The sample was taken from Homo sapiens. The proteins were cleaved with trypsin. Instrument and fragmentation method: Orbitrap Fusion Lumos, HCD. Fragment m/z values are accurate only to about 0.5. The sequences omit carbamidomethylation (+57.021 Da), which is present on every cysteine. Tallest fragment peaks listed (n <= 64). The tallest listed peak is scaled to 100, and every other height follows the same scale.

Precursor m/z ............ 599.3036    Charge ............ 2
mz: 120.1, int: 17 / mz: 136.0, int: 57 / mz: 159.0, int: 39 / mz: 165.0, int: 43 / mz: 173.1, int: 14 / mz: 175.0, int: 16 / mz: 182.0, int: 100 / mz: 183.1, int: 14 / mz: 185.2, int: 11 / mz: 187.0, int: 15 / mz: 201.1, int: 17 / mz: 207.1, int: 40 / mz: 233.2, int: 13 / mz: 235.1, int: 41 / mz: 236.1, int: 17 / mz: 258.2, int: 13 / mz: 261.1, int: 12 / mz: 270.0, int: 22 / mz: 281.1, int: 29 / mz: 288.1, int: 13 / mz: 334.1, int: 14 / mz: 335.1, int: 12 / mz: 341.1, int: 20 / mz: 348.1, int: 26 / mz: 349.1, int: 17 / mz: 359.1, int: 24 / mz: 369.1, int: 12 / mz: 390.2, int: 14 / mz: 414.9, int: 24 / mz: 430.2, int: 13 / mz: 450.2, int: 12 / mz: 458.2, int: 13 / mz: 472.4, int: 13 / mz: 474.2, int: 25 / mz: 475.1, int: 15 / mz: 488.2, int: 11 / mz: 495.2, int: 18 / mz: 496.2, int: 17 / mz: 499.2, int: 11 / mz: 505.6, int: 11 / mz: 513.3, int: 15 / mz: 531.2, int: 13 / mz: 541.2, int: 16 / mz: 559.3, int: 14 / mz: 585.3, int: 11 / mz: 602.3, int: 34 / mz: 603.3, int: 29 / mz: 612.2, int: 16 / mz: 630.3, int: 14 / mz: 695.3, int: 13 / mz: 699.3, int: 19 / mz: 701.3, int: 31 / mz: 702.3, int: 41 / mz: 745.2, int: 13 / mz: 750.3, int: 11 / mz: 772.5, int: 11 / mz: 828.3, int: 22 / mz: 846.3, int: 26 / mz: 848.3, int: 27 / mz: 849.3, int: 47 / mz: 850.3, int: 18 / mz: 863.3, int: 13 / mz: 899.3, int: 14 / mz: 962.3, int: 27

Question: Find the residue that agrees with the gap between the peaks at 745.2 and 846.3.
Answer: The separation is 101.1, consistent with threonine (T) at residue mass 101.0.

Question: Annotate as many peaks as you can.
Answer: Y immonium 136.0, a2 173.1, y1 182.0, b2 201.1, b3-H2O 270.0, y2 281.1, b3 288.1, y3-H2O 334.1, b4-H2O 369.1, b5 488.2, b6-H2O 541.2, b6 559.3, b7-H2O 612.2, b7 630.3, b8 745.2, b9-H2O 828.3, b9 846.3, b10-H2O 899.3

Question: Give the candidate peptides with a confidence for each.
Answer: LSSVTAADTAVY (confidence 0.99)

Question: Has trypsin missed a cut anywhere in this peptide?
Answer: None.

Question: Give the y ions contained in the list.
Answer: y1 and y2.

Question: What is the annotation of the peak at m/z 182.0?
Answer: The peak at m/z 182.0 is the ion y1, which here means the last residue (Y), charge 1+.